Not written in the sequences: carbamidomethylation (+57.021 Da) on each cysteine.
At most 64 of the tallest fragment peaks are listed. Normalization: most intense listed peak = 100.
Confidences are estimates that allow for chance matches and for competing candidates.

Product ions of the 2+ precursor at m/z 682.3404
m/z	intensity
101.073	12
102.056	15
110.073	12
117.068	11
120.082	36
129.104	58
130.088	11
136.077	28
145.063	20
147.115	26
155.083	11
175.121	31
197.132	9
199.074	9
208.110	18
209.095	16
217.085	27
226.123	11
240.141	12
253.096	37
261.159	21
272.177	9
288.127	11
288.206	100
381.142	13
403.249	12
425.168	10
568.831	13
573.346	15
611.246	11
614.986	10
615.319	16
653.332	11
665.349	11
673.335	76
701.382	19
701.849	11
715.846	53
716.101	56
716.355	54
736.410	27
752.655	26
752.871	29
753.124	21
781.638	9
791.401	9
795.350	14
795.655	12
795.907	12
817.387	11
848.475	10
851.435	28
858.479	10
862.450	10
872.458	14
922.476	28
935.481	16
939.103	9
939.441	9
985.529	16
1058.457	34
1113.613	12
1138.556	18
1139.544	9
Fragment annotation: y1 = 175.121 | y2 = 288.206 | y5 = 573.346 | y6 = 736.410 | y7 = 851.435 | y8 = 922.476 | y10 = 1138.556 | b2 = 226.123 | b2-18 = 208.110 | b2-17 = 209.095 | b4-17 = 425.168 | b6-17 = 611.246 | b10-18 = 1058.457 | a1 = 101.073 | precursor-18^2 = 673.335 | imm. E = 102.056 | imm. Y = 136.077
First choice: QPSEADYAVDIR
Confidence: very high, 99%
Formula: C58H90N16O22
Intensity explained: 36%
Backbone bonds with an ion: 7 of 11
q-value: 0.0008

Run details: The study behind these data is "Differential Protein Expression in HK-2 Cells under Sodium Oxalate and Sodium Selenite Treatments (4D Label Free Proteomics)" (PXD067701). This sample is of Homo sapiens origin. Proteolytic enzyme: trypsin. Acquisition: HCD on Q Exactive.